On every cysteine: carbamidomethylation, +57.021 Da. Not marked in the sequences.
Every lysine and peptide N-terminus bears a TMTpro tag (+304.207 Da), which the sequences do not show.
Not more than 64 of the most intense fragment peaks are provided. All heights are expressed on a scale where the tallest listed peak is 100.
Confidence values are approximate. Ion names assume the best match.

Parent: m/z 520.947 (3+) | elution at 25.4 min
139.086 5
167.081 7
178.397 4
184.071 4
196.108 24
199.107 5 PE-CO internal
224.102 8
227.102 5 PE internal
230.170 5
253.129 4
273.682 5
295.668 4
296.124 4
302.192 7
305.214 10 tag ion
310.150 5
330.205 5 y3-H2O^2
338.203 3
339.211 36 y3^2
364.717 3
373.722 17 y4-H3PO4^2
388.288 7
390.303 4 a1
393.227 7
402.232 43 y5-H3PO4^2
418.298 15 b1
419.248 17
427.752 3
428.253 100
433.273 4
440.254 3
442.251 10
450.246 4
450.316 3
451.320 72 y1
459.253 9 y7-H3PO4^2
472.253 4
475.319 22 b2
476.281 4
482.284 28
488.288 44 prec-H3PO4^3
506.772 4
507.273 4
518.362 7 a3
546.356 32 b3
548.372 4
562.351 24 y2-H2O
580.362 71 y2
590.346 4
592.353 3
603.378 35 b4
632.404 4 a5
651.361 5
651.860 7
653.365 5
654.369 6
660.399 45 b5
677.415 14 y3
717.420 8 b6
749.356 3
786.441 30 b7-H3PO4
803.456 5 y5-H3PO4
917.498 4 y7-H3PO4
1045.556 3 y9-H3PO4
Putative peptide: LGAGGGS(ph)PEK [very strong]
PTMs: phosphorylation on S7 | Elemental formula: C52[13C]14H112N13[15N]4O23P | Intensity explained: 63% | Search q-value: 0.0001 | Taxon: Homo sapiens

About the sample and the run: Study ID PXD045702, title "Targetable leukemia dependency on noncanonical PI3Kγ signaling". The sample was sourced from Homo sapiens. Sample conditions: extract: phosphopeptide enrichment (Fe-NTA). Cleaved with trypsin. These are HCD spectra acquired on Orbitrap Fusion Lumos.